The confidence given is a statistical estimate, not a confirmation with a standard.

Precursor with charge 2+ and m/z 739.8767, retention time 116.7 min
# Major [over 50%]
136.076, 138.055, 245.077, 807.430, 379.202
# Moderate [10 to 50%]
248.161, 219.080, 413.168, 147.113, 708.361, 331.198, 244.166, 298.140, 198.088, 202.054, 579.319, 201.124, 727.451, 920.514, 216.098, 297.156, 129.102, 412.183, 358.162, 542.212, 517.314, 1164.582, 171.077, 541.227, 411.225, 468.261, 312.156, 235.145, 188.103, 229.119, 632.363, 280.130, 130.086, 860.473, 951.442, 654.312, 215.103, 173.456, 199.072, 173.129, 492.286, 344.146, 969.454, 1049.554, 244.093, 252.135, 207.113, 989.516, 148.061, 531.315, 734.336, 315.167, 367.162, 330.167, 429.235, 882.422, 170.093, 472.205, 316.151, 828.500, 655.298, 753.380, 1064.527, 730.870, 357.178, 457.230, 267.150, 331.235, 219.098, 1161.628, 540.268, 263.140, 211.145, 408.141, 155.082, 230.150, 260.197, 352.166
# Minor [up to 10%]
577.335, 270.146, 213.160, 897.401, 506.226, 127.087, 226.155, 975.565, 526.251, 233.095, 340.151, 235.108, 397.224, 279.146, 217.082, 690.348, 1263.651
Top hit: QSVDEIVESIMTK
Certainty: confident, 99%
Chemical formula: C62H107N15O24S
Precursor mass error: +3.7 ppm
Intensity explained: 45%
Protein: UvrABC system protein A (uvrA, D5RCJ7)
Location: 146-158
Taxon: Fusobacterium nucleatum
Neutral mass: 1477.739 Da
Order not fixed by the main ion series: Q1-S2
Peaks accounted for: 147.113 is y1 +K | 248.161 is y2 +T | 379.202 is y3 +M | 492.286 is y4 +I | 579.319 is y5 +S | 708.361 is y6 +E | 807.430 is y7 +V | 920.514 is y8 +I | 1049.554 is y9 +E | 1164.582 is y10 +D | 1263.651 is y11 +V | 216.098 is b2 +QS | 315.167 is b3 +V | 129.102 is y1-H2O | 130.086 is y1-NH3 | 230.150 is y2-H2O | 690.348 is y6-H2O | 198.088 is b2-H2O | 199.072 is b2-NH3 | 297.156 is b3-H2O | 298.140 is b3-NH3 | 412.183 is b4-H2O | 413.168 is b4-NH3 | 541.227 is b5-H2O | 542.212 is b5-NH3 | 654.312 is b6-H2O | 655.298 is b6-NH3 | 753.380 is b7-H2O | 882.422 is b8-H2O | 969.454 is b9-H2O | 188.103 is a2 | 730.870 is precursor-H2O^2 | 312.156 is int ESI-H2O | 316.151 is int VES | 330.167 is int ESI | 340.151 is int DEI-H2O | 344.146 is int VDE | 358.162 is int DEI | 429.235 is int IVES | 457.230 is int VDEI
Probable co-eluting peptide: YVNELDYVAYEDLTSISPK, charge 3, m/z 740.36; its peaks: 244.166 is y2 | 263.140 is b2 | 331.198 is y3 | 506.226 is b4 | 531.315 is y5 | 632.363 is y6 | 734.336 is b6 | 860.473 is y8 | 897.401 is b7 | 989.516 is y9

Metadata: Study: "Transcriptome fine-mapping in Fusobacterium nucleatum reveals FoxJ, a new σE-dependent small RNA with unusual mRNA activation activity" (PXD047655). The biological material was derived from Fusobacterium nucleatum subsp. nucleatum ATCC 23726. Recorded for this sample: strain: ATCC 23726; material: cells; genome: NZ_CP028109.1. Proteins were digested with trypsin. Mass spectrometer Orbitrap Fusion, fragmentation HCD.